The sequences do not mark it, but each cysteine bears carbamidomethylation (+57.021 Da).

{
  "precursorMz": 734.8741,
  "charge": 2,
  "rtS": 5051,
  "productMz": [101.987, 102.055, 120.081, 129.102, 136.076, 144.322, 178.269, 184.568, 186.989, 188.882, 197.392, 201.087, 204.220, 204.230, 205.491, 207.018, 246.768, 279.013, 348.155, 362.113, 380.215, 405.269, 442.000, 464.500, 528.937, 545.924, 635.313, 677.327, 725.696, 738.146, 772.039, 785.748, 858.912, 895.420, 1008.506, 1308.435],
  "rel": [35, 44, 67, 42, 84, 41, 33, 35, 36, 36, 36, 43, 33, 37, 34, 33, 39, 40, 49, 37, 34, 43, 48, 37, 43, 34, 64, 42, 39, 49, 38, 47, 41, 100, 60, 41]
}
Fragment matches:
y8	895.420
y9	1008.506
b2	201.087
b3	348.155
y1-H2O	129.102
a1	102.055
imm. F	120.081
Possible sequences:
#1 EAFLLFDRTGDGK (confidence 0.90)
Mods: none
Chemical formula: C66H101N17O21
Calculated monoisotopic mass: 1467.7358 Da
Intensity explained: 25%
Bond coverage: 4 of 12
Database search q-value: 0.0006
Organism: Sparus aurata

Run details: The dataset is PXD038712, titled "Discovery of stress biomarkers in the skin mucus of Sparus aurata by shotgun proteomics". Sample: Sparus aurata. Experimental condition: material: skin mucus; treatment: hypoxia. The digestion used trypsin. The data come from Q Exactive.